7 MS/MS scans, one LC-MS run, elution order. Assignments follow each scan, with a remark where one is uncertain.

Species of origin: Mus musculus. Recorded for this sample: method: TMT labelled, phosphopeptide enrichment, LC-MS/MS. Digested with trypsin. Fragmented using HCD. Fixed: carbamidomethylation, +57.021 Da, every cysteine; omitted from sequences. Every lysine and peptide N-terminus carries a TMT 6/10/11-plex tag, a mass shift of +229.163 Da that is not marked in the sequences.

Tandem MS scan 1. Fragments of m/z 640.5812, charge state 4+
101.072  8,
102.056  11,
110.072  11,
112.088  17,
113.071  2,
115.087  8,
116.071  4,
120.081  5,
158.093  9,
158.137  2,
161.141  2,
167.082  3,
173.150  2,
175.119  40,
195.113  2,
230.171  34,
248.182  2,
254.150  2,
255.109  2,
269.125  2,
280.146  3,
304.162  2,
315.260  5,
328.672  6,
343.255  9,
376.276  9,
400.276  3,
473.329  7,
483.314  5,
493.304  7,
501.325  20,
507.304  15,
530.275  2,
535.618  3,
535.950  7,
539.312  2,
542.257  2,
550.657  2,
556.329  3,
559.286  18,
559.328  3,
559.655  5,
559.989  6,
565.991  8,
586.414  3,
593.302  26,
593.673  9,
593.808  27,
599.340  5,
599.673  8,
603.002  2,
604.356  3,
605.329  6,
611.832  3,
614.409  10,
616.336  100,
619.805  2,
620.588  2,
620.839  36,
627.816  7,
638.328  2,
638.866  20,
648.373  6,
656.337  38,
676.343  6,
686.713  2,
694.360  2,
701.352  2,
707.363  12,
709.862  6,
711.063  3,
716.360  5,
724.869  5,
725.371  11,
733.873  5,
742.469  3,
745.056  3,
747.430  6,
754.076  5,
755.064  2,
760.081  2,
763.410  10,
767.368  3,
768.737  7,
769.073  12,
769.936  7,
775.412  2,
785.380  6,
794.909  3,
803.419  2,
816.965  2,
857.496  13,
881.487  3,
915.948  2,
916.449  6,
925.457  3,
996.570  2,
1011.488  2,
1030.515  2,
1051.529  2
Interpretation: IGTLQDRPPS(ph)PFREPPGTER
Assignment confidence: confident, 99%
Precursor mass error: +4.4 ppm
Peak labels: 101.07 [imm Q]; 102.06 [imm E]; 112.09 [imm R-NH3]; 120.08 [imm F]; 158.09 [y1-NH3]; 175.12 [y1]; 230.17 [cleaved tag]; 280.15 [y5++]; 304.16 [y2]; 315.26 [a1]; 328.67 [y6++]; 343.26 [b1]; 400.28 [b2]; 473.33 [a3]; 483.31 [b3-H2O]; 501.33 [b3]; 507.30 [b7++]; 530.28 [internal PFRE]; 542.26 [y5-NH3]; 559.29 [y5]; 586.41 [a4]; 593.30 [y10++]; 593.81 [y10++ 13C]; 604.36 [b9++]; 614.41 [b4]; 627.82 [y11-H3PO4++]; 638.33 [y6-H2O]; 638.87 [b10-H3PO4++]; 656.34 [y6]; 676.34 [y12-H3PO4++]; 724.87 [y13-H3PO4++]; 742.47 [b5]; 767.37 [y7-H2O]; 785.38 [y7]; 857.50 [b6]; 996.57 [b7-NH3]

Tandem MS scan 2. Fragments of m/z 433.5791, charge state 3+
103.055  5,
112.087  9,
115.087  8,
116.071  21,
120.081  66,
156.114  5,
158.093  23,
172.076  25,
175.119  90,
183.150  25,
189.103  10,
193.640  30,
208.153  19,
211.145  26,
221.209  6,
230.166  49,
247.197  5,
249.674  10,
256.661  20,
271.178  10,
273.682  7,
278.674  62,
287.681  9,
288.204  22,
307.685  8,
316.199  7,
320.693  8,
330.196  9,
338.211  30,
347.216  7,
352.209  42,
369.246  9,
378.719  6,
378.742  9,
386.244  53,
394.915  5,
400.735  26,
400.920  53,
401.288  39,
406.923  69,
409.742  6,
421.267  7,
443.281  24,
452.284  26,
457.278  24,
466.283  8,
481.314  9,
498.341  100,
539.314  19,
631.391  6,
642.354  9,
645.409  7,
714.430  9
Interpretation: RTS(ph)FPLIR
Assignment confidence: probable, 90%
Alternative assignments: RT(ph)SFPLIR (unlikely, 10%)
Positional isomers that this scan does not fully resolve.
Precursor mass error: +3.4 ppm
Peak labels, assuming the first: 112.09 [imm R-NH3]; 120.08 [imm F]; 158.09 [y1-NH3]; 175.12 [y1]; 183.15 [internal PL-CO]; 193.64 [b1++]; 211.15 [internal PL]; 249.67 [y4++]; 271.18 [y2-NH3]; 278.67 [b3-H3PO4++]; 288.20 [y2]; 352.21 [b4-H3PO4++]; 400.74 [b5-H3PO4++]; 400.92 [precursor-H3PO4+++]; 401.29 [y3]; 457.28 [b6-H3PO4++]; 481.31 [y4-NH3]; 498.34 [y4]; 645.41 [y5]; 714.43 [y6-H3PO4]

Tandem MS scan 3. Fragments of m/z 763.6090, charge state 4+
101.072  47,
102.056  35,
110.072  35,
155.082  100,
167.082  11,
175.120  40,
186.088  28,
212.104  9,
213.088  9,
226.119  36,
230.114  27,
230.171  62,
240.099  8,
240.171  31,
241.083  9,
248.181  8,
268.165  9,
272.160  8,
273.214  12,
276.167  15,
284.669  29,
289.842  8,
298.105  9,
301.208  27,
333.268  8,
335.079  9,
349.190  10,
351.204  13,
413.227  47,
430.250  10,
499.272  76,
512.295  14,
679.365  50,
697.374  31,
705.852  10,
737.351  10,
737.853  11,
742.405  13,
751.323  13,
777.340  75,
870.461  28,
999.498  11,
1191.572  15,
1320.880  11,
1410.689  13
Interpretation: AES(ph)PTPGLTQGTEPGAGQEGAM(ox)FVHTR
Assignment confidence: probable, 90%
Precursor mass error: +2.0 ppm
Peak labels: 101.07 [imm Q]; 102.06 [imm E]; 110.07 [imm H]; 175.12 [y1]; 186.09 [internal GAG]; 226.12 [internal PGA]; 230.17 [cleaved tag]; 268.17 [internal PGL]; 272.16 [internal GLT]; 273.21 [a1]; 276.17 [y2]; 301.21 [b1]; 413.23 [y3]; 430.25 [b2]; 499.27 [b3-H3PO4]; 512.30 [y4]; 697.37 [b5-H3PO4]; 737.35 [y14++]; 737.85 [y14++ 13C]; 742.41 [y6-CH4SO]; 777.34 [b5-H2O]; 870.46 [y8-CH4SO]; 999.50 [y9-CH4SO]

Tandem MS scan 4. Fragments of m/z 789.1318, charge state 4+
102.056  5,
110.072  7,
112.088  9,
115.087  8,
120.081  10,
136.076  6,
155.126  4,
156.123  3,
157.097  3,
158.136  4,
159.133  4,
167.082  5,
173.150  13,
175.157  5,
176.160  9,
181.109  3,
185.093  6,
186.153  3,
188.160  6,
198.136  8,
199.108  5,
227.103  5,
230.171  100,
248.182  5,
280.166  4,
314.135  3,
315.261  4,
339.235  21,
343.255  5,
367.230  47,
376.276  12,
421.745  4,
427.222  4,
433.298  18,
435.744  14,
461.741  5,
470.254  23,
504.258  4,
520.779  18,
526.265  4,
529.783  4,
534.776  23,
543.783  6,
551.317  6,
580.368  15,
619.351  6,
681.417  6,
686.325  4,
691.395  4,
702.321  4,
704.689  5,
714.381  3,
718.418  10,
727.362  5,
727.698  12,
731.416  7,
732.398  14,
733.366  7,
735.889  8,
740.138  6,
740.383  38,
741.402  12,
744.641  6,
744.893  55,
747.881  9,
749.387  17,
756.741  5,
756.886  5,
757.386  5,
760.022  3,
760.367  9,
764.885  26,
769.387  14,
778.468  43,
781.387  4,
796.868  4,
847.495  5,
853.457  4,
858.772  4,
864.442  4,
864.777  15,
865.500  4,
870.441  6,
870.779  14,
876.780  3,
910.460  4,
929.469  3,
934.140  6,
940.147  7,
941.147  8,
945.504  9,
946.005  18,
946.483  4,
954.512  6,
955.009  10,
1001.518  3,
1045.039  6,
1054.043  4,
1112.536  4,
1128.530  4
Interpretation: HPSYRS(ph)EPSLEPESFRS(ph)PTFGK
Assignment confidence: possible, 60%
Alternative assignments: HPSYRS(ph)EPSLEPES(ph)FRSPTFGK (unlikely, 35%)
Positional isomers that this scan does not fully resolve.
Peak labels, assuming the first: 102.06 [imm E]; 110.07 [imm H]; 112.09 [imm R-NH3]; 120.08 [imm F]; 136.08 [imm Y]; 230.17 [cleaved tag]; 314.14 [internal EPS]; 339.24 [a1]; 367.23 [b1]; 376.28 [y1]; 427.22 [internal EPSL]; 433.30 [y2]; 435.74 [b5++]; 470.25 [b6-H3PO4++]; 504.26 [internal PSYR]; 534.78 [b7-H3PO4++]; 551.32 [b3]; 580.37 [y3]; 619.35 [y9-H3PO4++]; 681.42 [y4]; 714.38 [b4]; 732.40 [y11-H3PO4++]; 747.88 [b11-H3PO4++]; 778.47 [y5]; 781.39 [y11++]; 796.87 [b11++]; 847.50 [y6-H3PO4]; 853.46 [b5-NH3]; 945.50 [y15-H3PO4++]; 946.01 [y15-H3PO4++ 13C]

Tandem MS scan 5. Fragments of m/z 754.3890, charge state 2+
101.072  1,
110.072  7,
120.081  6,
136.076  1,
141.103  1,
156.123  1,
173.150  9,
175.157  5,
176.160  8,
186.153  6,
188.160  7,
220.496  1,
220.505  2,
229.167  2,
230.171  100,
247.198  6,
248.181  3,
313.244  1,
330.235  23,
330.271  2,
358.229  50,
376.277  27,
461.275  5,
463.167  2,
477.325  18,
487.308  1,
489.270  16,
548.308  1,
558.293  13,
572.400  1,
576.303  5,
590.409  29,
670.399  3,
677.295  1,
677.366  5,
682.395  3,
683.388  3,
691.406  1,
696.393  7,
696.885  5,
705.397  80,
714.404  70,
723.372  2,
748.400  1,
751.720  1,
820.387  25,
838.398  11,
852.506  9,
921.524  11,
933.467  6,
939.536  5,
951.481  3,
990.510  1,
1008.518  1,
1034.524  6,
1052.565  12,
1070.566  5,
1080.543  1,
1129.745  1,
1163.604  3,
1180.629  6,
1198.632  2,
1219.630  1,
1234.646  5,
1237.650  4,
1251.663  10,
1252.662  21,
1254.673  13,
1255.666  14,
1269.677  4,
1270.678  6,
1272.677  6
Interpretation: QMS(ph)FDLTK
Assignment confidence: confident, 99%
Precursor mass error: +5.0 ppm
Peak labels: 101.07 [imm Q]; 120.08 [imm F]; 230.17 [cleaved tag]; 330.24 [a1]; 358.23 [b1]; 376.28 [y1]; 461.28 [a2]; 477.33 [y2]; 489.27 [b2]; 558.29 [b3-H3PO4]; 572.40 [y3-H2O]; 590.41 [y3]; 705.40 [precursor-H3PO4++]; 820.39 [b5-H3PO4]; 852.51 [y5]; 921.52 [y6-H3PO4]; 933.47 [b6-H3PO4]; 1034.52 [b7-H3PO4]; 1052.57 [y7-H3PO4]

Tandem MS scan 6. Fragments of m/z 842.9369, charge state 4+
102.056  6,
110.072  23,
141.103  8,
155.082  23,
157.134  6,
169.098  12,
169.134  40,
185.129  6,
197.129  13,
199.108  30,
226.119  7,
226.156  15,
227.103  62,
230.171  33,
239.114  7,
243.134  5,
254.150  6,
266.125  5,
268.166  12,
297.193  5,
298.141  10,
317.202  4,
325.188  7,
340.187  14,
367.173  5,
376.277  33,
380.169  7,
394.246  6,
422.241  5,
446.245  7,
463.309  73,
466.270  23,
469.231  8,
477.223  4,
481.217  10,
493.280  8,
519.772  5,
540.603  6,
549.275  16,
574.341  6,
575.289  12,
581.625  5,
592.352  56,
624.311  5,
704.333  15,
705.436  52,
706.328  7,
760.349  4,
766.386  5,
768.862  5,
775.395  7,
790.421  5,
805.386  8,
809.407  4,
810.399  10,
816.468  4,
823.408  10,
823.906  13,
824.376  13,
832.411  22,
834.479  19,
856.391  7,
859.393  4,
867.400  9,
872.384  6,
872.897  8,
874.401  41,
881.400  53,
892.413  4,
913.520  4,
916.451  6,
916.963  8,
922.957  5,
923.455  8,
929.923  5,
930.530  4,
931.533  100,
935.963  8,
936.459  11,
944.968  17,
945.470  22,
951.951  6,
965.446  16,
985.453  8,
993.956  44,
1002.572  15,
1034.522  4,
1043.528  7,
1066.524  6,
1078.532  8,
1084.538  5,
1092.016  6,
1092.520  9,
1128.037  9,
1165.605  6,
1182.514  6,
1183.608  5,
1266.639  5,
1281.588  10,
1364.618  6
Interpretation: SEEETS(ph)PLVTHQNPAGPVAIAPELESK
Assignment confidence: probable, 95%
Precursor mass error: +6.8 ppm
Peak labels: 102.06 [imm E]; 110.07 [imm H]; 141.10 [internal PA-CO]; 155.08 [internal GP]; 157.13 [internal AI-CO]; 169.10 [internal PA]; 169.13 [internal PV-CO]; 185.13 [internal AI]; 197.13 [internal PV]; 199.11 [internal PE-CO]; 226.12 [internal PAG]; 227.10 [internal PE]; 230.17 [cleaved tag]; 239.11 [internal TH]; 243.13 [internal EL]; 254.15 [internal GPV]; 266.13 [internal HQ]; 268.17 [internal PVA]; 298.14 [internal APE]; 317.20 [b1]; 325.19 [internal AGPV]; 340.19 [internal PEL]; 367.17 [internal THQ]; 376.28 [y1]; 380.17 [internal HQN]; 422.24 [internal PAGPV]; 446.25 [b2]; 463.31 [y2]; 466.27 [y6++]; 469.23 [internal PELE]; 477.22 [internal HQNP]; 481.22 [internal THQN]; 493.28 [y7-NH3++]; 574.34 [y3-H2O]; 575.29 [b3]; 592.35 [y3]; 704.33 [b4]; 705.44 [y4]; 760.35 [b11++]; 775.40 [b12-H3PO4++]; 805.39 [b5]; 816.47 [y5-H2O]; 824.38 [b12++]; 832.41 [b13-H3PO4++]; 834.48 [y5]; 874.40 [b6-H3PO4]; 881.40 [b13++]; 913.52 [y6-H2O]; 916.45 [b15-H3PO4++]; 929.92 [b14++]; 931.53 [y6]; 944.97 [b16-H3PO4++]; 945.47 [b16-H3PO4++ 13C]; 965.45 [b15++]; 993.96 [b16++]; 1002.57 [y7]; 1084.54 [b8-H3PO4]; 1092.02 [b18++]; 1092.52 [b18++ 13C]; 1182.51 [b8]; 1183.61 [b9-H3PO4]; 1281.59 [b9]; 1364.62 [b10-H2O]

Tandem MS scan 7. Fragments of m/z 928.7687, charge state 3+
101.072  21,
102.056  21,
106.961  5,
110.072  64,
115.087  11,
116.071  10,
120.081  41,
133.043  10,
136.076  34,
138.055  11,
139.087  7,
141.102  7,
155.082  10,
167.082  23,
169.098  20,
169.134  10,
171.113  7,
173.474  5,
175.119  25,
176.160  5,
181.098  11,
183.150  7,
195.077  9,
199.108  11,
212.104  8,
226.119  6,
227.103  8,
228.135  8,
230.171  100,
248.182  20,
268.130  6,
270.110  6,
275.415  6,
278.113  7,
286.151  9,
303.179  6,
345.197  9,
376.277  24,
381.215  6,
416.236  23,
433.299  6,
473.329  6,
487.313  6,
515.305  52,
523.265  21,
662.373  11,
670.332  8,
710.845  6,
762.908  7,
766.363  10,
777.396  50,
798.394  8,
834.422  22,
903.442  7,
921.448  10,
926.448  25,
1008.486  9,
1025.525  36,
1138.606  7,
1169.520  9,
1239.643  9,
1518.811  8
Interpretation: DAVFDGSSCIS(ph)PTIVQQFGYQR
Assignment confidence: probable, 90%
Precursor mass error: +0.5 ppm
Peak labels: 101.07 [imm Q]; 120.08 [imm F]; 133.04 [imm C(cam)]; 136.08 [imm Y]; 171.11 [internal AV]; 175.12 [y1]; 181.10 [internal PT-H2O]; 199.11 [internal PT]; 228.14 [internal VQ]; 230.17 [cleaved tag]; 286.15 [y2-NH3]; 303.18 [y2]; 345.20 [b1]; 416.24 [b2]; 487.31 [a3]; 515.31 [b3]; 523.27 [y4]; 662.37 [b4]; 670.33 [y5]; 777.40 [b5]; 798.39 [y6]; 834.42 [b6]; 903.44 [b7-H2O]; 921.45 [b7]; 926.45 [y7]; 1008.49 [b8]; 1025.53 [y8]; 1138.61 [y9]; 1239.64 [y10]; 1518.81 [y13-H3PO4]